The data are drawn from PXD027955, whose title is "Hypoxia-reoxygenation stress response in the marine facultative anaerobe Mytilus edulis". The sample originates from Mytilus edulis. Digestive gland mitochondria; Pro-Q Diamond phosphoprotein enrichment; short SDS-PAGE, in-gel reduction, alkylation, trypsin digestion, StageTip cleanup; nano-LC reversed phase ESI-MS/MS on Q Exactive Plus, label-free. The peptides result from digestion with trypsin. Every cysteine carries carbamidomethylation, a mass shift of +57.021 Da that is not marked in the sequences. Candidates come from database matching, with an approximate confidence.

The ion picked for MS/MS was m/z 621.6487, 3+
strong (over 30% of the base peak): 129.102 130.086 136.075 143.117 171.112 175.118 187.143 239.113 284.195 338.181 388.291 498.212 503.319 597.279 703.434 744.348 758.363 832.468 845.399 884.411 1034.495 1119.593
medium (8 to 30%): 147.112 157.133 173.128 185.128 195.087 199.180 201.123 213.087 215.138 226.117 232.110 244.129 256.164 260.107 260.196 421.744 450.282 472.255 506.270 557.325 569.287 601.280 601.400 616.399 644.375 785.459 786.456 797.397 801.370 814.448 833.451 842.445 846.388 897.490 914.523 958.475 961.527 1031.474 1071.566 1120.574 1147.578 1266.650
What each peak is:
| m/z | ion |
|---|---|
| 147.112 | y1 +K |
| 260.196 | y2 +L |
| 388.291 | y3 +K |
| 503.319 | y4 +D |
| 616.399 | y5 +I |
| 703.434 | y6 +S |
| 832.468 | y7 +E |
| 961.527 | y8 +E |
| 1119.593 | y10 +GT |
| 1266.650 | y11 +F |
| 239.113 | b2 +TH |
| 338.181 | b3 +V |
| 498.212 | b4 +C |
| 597.279 | b5 +V |
| 744.348 | b6 +F |
| 801.370 | b7 +G |
| 129.102 | y1-18 |
| 130.086 | y1-17 |
| 472.255 | y8-18(2+) |
| 884.411 | b8-18 |
| 569.287 | a5 |
Assignment: THVCVFGTEESIDKLK (confidence 99%)
Modifications: only the fixed ones
Formula: C81H131N21O27S
Monoisotopic mass: 1861.9244 Da
Share of listed intensity explained: 44%
Bond coverage: 14 of 15
From protein: 5MP1/2-like HEAT domain-containing protein (MEDL_25034, A0A8S3RS40)
Residues: 97-112
Order not shown by the fragments: T1-H2
Probably co-isolated: AVLLSPDDVANK (2+), giving b2 171.112, b3 284.195, y7 758.363, y8 845.399, y9 958.475, y10 1071.566